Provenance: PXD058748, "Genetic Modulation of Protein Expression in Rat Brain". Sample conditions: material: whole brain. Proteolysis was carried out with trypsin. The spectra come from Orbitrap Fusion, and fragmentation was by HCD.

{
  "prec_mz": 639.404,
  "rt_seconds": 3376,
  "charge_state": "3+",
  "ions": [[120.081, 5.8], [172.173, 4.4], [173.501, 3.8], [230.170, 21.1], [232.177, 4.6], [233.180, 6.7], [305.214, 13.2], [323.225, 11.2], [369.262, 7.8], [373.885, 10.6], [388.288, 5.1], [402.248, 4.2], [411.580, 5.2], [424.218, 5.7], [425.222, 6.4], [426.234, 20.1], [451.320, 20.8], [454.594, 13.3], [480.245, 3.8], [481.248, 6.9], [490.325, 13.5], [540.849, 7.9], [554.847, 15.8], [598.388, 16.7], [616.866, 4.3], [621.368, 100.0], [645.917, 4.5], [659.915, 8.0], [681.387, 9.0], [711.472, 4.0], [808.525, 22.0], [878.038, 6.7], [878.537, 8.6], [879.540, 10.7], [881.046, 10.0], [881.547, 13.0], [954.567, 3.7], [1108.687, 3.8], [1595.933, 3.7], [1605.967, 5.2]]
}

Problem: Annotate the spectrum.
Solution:
451.320	y1 +K(tmtpro)
598.388	y2 +F
711.472	y3 +L
808.525	y4 +P
369.262	b1^2 +(tmtpro)-K(tmtpro)
490.325	b3^2 +IE
1108.687	b4 +E
554.847	b4^2
659.915	b6^2 +PL
120.081	Imm-F
305.214	whole tag

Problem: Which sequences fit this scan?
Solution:
* (tmtpro)-K(tmtpro)IEEPLFK(tmtpro) (prob. 0.99)

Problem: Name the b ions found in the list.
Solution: b1, b3, b4 and b6.